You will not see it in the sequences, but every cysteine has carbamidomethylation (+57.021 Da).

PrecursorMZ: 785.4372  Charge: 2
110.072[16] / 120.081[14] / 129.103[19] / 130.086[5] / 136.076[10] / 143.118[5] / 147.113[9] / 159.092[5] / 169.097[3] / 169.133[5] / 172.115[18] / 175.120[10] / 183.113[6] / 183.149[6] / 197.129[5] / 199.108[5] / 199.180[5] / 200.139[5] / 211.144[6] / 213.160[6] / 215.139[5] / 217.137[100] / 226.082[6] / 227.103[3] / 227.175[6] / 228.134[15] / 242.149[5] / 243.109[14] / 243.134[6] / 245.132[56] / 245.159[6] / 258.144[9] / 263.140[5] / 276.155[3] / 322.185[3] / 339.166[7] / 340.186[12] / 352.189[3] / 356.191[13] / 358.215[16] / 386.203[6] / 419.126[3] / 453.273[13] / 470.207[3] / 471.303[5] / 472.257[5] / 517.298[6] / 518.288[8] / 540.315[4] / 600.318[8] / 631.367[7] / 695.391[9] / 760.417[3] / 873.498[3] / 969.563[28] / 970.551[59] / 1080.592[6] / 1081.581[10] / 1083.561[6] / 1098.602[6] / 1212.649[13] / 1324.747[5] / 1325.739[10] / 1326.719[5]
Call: MILNQPLEILEQ[Deamidated]K [probable]
Mods: deamidation on Q12; Formula: C70H120N16O22S; Mass error: +7.3 ppm; Intensity explained: 67%; Bond coverage: 10 of 12; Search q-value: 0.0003; Source protein: Small ribosomal subunit protein uS9 (rpsI, Q1DAU4); Order not shown by the fragments: M1-I2, L10-E11
Fragment ions: {"129.103": "y1-18", "130.086": "y1-17", "147.113": "y1", "183.149": "int. PL-28", "199.180": "int. IL-28", "200.139": "int. LN-28", "211.144": "int. PL", "215.139": "int. LE-28", "217.137": "a2", "227.175": "int. IL", "228.134": "int. LN", "243.109": "int. NQ", "243.134": "int. LE", "245.132": "b2", "258.144": "y2-18", "276.155": "y2", "340.186": "int. PLE", "356.191": "int. LNQ", "358.215": "b3", "453.273": "int. PLEI", "472.257": "b4", "518.288": "y4", "600.318": "b5", "631.367": "y5", "760.417": "y6", "873.498": "y7", "970.551": "y8", "1080.592": "y9-18", "1081.581": "y9-17", "1098.602": "y9", "1212.649": "y10", "1325.739": "y11"}

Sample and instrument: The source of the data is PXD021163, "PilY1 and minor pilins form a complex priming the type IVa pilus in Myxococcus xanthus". Sample from Myxococcus xanthus DK 1622. The protease here was trypsin. The mass spectrometer was Q Exactive.